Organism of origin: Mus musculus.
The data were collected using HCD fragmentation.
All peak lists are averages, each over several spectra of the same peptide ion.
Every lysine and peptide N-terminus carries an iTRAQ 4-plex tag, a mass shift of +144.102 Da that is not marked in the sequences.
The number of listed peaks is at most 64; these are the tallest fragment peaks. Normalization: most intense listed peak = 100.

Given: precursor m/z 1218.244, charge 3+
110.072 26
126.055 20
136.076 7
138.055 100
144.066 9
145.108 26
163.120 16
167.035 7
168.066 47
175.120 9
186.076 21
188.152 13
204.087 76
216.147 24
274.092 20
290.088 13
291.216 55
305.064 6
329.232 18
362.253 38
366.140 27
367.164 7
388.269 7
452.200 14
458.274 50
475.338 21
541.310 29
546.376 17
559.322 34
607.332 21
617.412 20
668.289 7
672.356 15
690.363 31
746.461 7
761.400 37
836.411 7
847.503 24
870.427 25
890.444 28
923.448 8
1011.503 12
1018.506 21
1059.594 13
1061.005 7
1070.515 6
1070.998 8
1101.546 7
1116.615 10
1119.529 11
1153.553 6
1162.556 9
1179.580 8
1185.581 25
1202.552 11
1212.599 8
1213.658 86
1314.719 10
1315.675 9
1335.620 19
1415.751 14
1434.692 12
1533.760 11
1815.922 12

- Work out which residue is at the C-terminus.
  K (lysine).

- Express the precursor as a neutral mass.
  3651.710 Da, calculated as (m/z − 1.00728) × 3.

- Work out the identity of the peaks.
  110.072 = immonium H; 145.108 = intact tag; 188.152 = a1+; 216.147 = b1+; 291.216 = y1+; 305.064 = int. HS[+79.9663]; 329.232 = b2+; 362.253 = y2+; 367.164 = int. PGPD; 458.274 = b3+; 475.338 = y3+; 541.310 = b4-H2O+; 546.376 = y4+; 559.322 = b4+; 607.332 = y11++; 617.412 = y5+; 672.356 = b5-H2O+; 690.363 = b5+; 746.461 = y6+; 761.400 = b6+; 847.503 = y7+; 870.427 = b15-H3PO4++; 890.444 = b7+; 1011.503 = y19-H3PO4++; 1018.506 = b8+; 1070.515 = b19-H3PO4++; 1101.546 = b9-H2O+; 1116.615 = y10+; 1185.581 = prec-H3PO4+++; 1213.658 = y11+; 1335.620 = b11+; 1415.751 = y13+; 1434.692 = b12+; 1533.760 = b13+; 1815.922 = y17+

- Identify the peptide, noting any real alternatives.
  ALETMAEQTTDVVHS[+79.9663]PSTDTTPGPDTEAALAK (prob. 98%)

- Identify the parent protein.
  Microtubule-associated protein 4 (Map4, P27546), residues 240 to 271.

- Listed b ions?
  b1, b2, b3, b4, b5, b6, b7, b8, b11, b12 and b13.